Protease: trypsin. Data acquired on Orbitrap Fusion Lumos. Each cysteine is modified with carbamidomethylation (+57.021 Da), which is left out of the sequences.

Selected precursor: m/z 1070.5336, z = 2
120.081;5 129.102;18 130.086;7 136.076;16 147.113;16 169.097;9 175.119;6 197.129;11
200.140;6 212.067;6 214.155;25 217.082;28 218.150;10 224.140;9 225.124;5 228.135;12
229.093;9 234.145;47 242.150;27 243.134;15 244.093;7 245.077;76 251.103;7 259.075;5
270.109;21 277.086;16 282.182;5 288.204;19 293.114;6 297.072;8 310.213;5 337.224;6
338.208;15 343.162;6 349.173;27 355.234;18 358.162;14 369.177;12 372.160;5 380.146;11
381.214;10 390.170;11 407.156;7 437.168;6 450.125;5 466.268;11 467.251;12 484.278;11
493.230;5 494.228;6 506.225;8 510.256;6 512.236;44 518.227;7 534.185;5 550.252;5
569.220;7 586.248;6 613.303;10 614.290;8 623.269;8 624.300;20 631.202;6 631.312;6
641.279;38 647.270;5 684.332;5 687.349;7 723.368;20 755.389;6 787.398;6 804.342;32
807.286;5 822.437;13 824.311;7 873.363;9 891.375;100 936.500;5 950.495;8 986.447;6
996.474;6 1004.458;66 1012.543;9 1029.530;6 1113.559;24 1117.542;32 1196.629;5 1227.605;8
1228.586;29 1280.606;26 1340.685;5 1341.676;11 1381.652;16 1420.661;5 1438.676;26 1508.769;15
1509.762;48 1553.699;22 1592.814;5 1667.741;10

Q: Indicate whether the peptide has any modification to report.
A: Yes. On the peptide: oxidation on M5 and deamidation on N9.

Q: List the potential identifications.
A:
#1 QLIEM(ox)PALN(deam)YQVVNEYAK (98%)

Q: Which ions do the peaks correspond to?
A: 147.113 y1 +K, 218.150 y2 +A, 381.214 y3 +Y, 510.256 y4 +E, 624.300 y5 +N, 723.368 y6 +V, 822.437 y7 +V, 950.495 y8 +Q, 1113.559 y9 +Y, 1228.586 y10 +N(deam), 1341.676 y11 +L, 1509.762 y13 +PA, 755.389 y13++, 242.150 b2 +QL, 355.234 b3 +I, 484.278 b4 +E, 631.312 b5 +M(ox), 129.102 y1-H2O, 130.086 y1-NH3, 200.140 y2-H2O, 493.230 y4-NH3, 224.140 b2-H2O, 225.124 b2-NH3, 337.224 b3-H2O, 338.208 b3-NH3, 466.268 b4-H2O, 467.251 b4-NH3, 613.303 b5-H2O, 614.290 b5-NH3, 214.155 a2, 282.182 internal PAL, 343.162 internal VNE, 372.160 internal IEM(ox)-H2O, 390.170 internal IEM(ox), 407.156 internal N(deam)YQ, 506.225 internal N(deam)YQV, 136.076 immonium Y

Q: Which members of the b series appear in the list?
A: b2, b3, b4 and b5.

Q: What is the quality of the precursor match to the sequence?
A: A theoretical m/z of 1070.5352 puts the error at -1.5 ppm.

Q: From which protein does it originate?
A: Probable zinc protease pqqL (PI172_0425, A0AAD1BGP7), residues 436 to 453; number of other genes with the same peptide: 13.